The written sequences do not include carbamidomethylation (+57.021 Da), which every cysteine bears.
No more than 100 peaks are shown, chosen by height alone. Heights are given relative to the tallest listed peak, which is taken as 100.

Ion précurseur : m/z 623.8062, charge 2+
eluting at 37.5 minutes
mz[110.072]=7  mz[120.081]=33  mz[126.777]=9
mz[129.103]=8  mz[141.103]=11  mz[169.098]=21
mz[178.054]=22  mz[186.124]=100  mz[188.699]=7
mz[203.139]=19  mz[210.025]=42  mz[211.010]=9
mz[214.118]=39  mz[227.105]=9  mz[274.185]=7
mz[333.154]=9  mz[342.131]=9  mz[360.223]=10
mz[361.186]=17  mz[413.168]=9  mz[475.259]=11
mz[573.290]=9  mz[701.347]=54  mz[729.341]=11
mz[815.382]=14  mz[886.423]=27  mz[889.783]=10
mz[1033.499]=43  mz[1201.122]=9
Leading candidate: NVFANPEDAAAK, 99%
Molecular formula: C54H83N15O19
Theoretical neutral mass: 1245.5990 Da
Explained intensity: 66%
Measured neutral mass: 1245.598 Da
Matched peaks:
imm(F)	120.081
y1-H2O	129.103
a2	186.124
b2	214.118
int FAN	333.154
int PED	342.131
y4	360.223
b3	361.186
int PEDA	413.168
y5	475.259
y7	701.347
y8	815.382
y9	886.423
y10	1033.499

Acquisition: Enzyme: trypsin. Mass spectrometer: Q Exactive. Fragmentation method: HCD.